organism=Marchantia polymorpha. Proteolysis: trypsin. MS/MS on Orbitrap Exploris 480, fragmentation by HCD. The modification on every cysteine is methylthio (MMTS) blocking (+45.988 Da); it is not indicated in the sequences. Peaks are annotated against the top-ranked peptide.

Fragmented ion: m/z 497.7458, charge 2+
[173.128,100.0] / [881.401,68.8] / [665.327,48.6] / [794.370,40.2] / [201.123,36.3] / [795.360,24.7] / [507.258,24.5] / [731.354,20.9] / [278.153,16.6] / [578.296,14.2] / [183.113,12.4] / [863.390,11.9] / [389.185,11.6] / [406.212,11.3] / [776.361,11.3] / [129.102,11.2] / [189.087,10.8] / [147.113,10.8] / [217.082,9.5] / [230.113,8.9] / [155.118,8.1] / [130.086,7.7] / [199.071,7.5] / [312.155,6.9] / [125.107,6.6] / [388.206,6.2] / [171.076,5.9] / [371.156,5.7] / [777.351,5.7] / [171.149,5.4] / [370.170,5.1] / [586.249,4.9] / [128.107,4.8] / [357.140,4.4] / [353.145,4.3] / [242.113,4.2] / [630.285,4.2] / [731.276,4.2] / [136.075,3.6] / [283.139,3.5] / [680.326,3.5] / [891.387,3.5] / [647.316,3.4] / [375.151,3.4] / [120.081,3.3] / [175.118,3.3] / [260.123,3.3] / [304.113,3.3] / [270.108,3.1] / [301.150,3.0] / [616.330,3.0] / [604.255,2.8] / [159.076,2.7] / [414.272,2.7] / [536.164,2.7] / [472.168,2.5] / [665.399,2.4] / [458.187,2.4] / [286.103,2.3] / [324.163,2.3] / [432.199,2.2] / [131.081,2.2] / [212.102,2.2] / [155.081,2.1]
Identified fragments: y1 = 147.113, y2 = 278.153, y3 = 406.212, y4 = 507.258, y5 = 578.296, y6 = 665.327, y7 = 794.370, y8 = 881.401, b2 = 201.123, y1-H2O = 129.102, y1-NH3 = 130.086, y3-NH3 = 389.185, y6-H2O = 647.316, y6-H2O 2+ = 324.163, y7-H2O = 776.361, y8-H2O = 863.390, y8-H2O 2+ = 432.199, b2-H2O = 183.113, b3-H2O = 312.155, a2 = 173.128, internal SA-CO = 131.081, internal SA = 159.076, internal SE-CO = 189.087, internal SE-H2O = 199.071, internal TQ-H2O = 212.102, internal SE = 217.082, internal TQ = 230.113, internal SAT-H2O = 242.113, internal SAT = 260.123, internal ATQ-H2O = 283.139, internal SES-H2O = 286.103, internal ATQ = 301.150, internal SES = 304.113, internal SESA = 375.151
Best candidate: LSESATQMK - 99%
Mods: none | Elemental formula: C40H71N11O16S | Precursor mass error: -3.1 ppm | Share of listed intensity explained: 76% | Backbone bonds with an ion: 8 of 8 | Neutral mass: 993.477 Da